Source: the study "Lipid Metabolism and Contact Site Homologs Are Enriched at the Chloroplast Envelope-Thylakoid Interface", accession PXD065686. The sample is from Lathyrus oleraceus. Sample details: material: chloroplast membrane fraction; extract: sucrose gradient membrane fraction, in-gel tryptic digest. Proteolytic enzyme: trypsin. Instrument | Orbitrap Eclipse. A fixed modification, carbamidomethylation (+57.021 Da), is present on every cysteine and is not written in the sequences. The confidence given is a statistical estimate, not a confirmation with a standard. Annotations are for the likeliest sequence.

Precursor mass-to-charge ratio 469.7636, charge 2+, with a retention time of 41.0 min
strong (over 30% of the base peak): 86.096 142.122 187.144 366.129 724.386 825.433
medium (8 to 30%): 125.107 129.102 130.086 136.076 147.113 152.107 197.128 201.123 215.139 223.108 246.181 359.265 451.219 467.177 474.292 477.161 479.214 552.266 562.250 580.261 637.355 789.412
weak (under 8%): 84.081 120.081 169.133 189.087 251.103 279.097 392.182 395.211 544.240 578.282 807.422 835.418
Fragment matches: y(1) (147.113), y(2) (246.181), y(3) (359.265), y(4) (474.292), y(5) (637.355), y(6) (724.386), y(7) (825.433), b(2) (215.139), b(5) (580.261), y(1)-H2O (129.102), y(1)-NH3 (130.086), y(7)-H2O (807.422), b(2)-H2O (197.128), b(5)-H2O (562.250), a(2) (187.144), a(5) (552.266), int TS (189.087), int SY-CO (223.108), int SY (251.103), int YD (279.097), int SYD (366.129), int YDI (392.182), int TSYD (467.177), int SYDI (479.214), K-NH3 immonium (84.081), L/I immonium (86.096), Y immonium (136.076)
Top candidate: LTSYDIVK
Reliability: 0.99
Runners-up: nothing close
Modifications: none
Elemental formula: C43H71N9O14
Monoisotopic mass: 937.5120 Da
Error: +0.6 ppm
Backbone bonds with an ion: 7 of 7
Taxon: Pisum sativum
Neutral mass: 937.513 Da
Order not shown by the fragments: none